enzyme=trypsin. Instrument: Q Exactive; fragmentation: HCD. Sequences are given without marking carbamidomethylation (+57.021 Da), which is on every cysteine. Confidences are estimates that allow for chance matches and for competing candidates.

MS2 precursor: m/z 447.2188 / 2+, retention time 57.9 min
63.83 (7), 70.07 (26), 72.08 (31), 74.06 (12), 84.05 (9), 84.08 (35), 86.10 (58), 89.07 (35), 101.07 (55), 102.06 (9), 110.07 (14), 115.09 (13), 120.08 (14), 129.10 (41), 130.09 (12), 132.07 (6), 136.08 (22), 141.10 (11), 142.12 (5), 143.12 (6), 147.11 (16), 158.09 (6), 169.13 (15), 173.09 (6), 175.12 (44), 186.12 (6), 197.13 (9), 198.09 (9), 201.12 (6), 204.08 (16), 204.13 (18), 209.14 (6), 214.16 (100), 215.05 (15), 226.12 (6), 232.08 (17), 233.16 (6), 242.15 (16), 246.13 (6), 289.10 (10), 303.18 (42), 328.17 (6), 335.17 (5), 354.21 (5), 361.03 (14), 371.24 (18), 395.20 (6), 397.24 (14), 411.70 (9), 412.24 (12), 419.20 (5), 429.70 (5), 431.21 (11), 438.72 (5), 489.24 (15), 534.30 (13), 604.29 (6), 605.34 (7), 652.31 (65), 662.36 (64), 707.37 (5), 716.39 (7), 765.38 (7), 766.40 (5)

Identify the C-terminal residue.
Arginine, symbol R.

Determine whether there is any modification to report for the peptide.
No.

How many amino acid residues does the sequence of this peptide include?
Peptide length = 8 residues.

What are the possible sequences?
ACGAYPVR [0.99]

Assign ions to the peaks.
175.12: y1 +R
371.24: y3 +PV
534.30: y4 +Y
605.34: y5 +A
303.18: y5 2+
662.36: y6 +G
411.70: y7 2+ +C
232.08: b2 +AC
289.10: b3 +G
158.09: y1-NH3
354.21: y3-NH3
204.08: a2
70.07: immonium P
72.08: immonium V
136.08: immonium Y

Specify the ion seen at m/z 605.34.
m/z 605.34 represents y5, namely the last 5 residues (AYPVR), charge 1+.

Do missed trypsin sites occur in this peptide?
Missed sites: 0.

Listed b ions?
b2 and b3.